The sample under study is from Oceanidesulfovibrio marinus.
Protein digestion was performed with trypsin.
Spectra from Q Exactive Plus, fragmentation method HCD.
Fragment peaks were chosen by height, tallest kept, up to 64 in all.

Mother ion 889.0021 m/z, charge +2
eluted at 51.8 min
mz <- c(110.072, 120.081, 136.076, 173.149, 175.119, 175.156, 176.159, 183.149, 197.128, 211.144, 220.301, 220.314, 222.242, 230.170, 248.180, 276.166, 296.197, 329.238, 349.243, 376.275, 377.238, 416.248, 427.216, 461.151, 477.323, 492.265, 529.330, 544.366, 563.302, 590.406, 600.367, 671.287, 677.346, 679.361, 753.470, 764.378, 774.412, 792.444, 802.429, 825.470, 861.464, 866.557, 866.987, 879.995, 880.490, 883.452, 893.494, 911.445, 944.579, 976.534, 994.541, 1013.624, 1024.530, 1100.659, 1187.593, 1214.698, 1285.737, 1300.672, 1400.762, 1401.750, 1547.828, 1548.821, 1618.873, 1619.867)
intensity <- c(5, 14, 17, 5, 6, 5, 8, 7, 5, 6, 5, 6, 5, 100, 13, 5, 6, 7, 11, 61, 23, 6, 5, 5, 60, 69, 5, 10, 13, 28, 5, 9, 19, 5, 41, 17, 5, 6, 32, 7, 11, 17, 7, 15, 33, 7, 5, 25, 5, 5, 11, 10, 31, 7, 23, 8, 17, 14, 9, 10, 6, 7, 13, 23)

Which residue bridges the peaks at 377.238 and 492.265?
Here the gap is 115.027, a match for aspartate (D) with its residue mass of 115.027.

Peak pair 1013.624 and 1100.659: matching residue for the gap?
Here the gap is 87.035, a match for serine (S) with its residue mass of 87.032.

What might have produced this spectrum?
1. (tmt)-FDANSFIYITK(tmt): 99%

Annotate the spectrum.
376.275 = y_1, 477.323 = y_2, 590.406 = y_3, 753.470 = y_4, 866.557 = y_5, 1013.624 = y_6, 1100.659 = y_7, 1214.698 = y_8, 1285.737 = y_9, 1400.762 = y_10, 377.238 = b_1, 492.265 = b_2, 563.302 = b_3, 677.346 = b_4, 764.378 = b_5, 911.445 = b_6, 1024.530 = b_7, 1187.593 = b_8, 1300.672 = b_9, 349.243 = a_1, 883.452 = a_6, 879.995 = prec-H2O^2, 880.490 = prec-NH3^2, 120.081 = Imm-F, 136.076 = Imm-Y, 230.170 = whole tag

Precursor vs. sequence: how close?
Calculated m/z 889.0005 implies an error of +1.8 ppm.

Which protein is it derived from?
Homoserine O-acetyltransferase (metXA, A0ABX6NGB7), residues 289 to 299.

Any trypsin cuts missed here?
No site was missed.